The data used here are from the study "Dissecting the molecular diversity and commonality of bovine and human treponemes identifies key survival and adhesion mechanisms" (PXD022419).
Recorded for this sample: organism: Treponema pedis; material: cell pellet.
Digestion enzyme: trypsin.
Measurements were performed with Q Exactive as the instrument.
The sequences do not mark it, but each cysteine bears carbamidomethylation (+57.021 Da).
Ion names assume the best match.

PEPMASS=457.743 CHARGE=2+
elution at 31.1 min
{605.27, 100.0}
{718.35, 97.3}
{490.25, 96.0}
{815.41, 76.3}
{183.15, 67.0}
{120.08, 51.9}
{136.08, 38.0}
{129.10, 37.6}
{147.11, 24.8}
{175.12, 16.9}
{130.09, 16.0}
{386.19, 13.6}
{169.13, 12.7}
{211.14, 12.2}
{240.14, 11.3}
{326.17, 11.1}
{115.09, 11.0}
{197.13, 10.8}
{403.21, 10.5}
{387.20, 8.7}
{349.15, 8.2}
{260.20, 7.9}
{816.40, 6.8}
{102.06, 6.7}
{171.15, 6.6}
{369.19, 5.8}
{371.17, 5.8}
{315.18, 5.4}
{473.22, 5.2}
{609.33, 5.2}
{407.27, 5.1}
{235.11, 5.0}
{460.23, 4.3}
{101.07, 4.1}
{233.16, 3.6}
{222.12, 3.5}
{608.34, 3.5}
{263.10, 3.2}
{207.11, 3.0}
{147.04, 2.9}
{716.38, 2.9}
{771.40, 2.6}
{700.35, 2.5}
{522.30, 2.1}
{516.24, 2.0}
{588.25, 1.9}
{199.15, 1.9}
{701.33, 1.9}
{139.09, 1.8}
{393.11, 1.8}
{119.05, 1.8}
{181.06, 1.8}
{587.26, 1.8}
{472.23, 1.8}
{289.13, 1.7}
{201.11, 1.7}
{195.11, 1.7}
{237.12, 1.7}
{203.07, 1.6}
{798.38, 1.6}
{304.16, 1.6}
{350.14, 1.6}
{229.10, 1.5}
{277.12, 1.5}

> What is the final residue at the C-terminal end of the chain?
R (arginine).

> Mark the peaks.
175.12 (y1 +R), 403.21 (y3 +PM), 490.25 (y4 +S), 605.27 (y5 +D), 718.35 (y6 +L), 815.41 (y7 +P), 197.13 (b2 +VP), 289.13 (y2-NH3), 386.19 (y3-NH3), 472.23 (y4-H2O), 473.22 (y4-NH3), 587.26 (y5-H2O), 588.25 (y5-NH3), 700.35 (y6-H2O), 701.33 (y6-NH3), 798.38 (y7-NH3), 169.13 (a2), 183.15 (int(PL-CO)), 203.07 (int(DS)), 211.14 (int(PL)), 326.17 (int(PLD))

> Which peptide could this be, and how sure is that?
VPLDSPMR (0.99)

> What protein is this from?
Serine/threonine protein kinase (HMPREF9195_01334, A0AA87NMB4, Treponema medium), residues 37 to 44.

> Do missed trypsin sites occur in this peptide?
No missed sites.

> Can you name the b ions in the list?
b2.

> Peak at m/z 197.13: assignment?
m/z 197.13 = b2; the first 2 residues (VP), charge 1+.